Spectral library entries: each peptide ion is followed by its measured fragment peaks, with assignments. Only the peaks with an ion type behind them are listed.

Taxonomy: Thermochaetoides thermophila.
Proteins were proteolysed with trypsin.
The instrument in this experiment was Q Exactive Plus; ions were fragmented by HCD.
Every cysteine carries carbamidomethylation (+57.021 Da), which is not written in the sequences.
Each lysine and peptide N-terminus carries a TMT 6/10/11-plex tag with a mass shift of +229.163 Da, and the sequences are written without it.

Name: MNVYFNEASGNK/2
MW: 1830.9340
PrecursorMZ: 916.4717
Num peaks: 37
136.08 55 Imm-Y
230.17 999 cleaved tag
333.21 158 a1
361.21 284 b1
376.27 261 y1
447.26 50 a2
475.25 537 b2
490.32 105 y2
546.33 402 a3
547.34 268 y3
574.32 540 b3
634.37 326 y4
705.41 377 y5
709.39 93 a4
737.38 500 b4
816.44 42 y6-H2O
834.45 191 y6
856.46 83 a5
884.45 273 b5
907.47 190 precursor-H2O++
907.96 658 precursor-NH3++
931.47 40 y7-NH3
948.49 358 y7
998.49 179 b6
1078.53 35 y8-NH3
1095.56 415 y8
1099.54 66 a7
1127.54 293 b7
1198.58 154 b8
1241.60 48 y9-NH3
1258.62 466 y9
1285.61 91 b9
1357.69 108 y10
1454.71 35 y11-NH3
1456.66 83 b11
1457.66 100 b11 iso1
1471.73 173 y11
ID confidence: 99%

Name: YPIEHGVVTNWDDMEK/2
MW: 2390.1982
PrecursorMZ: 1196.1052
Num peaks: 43
230.17 999 cleaved tag
294.16 50 int. HGV
340.19 56 int. PIE
365.24 406 a1
376.27 406 y1
393.23 895 b1
477.24 79 int. PIEH
490.28 132 b2
505.32 160 y2
534.26 97 int. PIEHG
575.37 114 a3
603.37 206 b3
633.33 177 int. PIEHGV
636.36 547 y3
704.42 162 a4
732.41 733 b4
751.38 406 y4
830.40 120 y12++
841.48 144 a5
866.41 193 y5
869.47 336 b5
894.92 44 y13++
926.49 248 b6
990.98 60 y15-H2O++
991.49 99 y15-NH3++
997.57 130 a7
999.99 492 y15++
1025.56 258 b7
1052.49 203 y6
1124.63 200 b8
1149.50 63 y7-NH3
1166.52 158 y7
1187.10 228 precursor-H2O++
1207.66 47 b9-H2O
1249.57 67 y8-H2O
1267.58 473 y8
1366.65 302 y9
1465.72 78 y10
1505.70 44 y11-NH3
1522.73 370 y11
1525.79 42 b11
1640.83 62 b12
1659.80 114 y12
ID confidence: 99%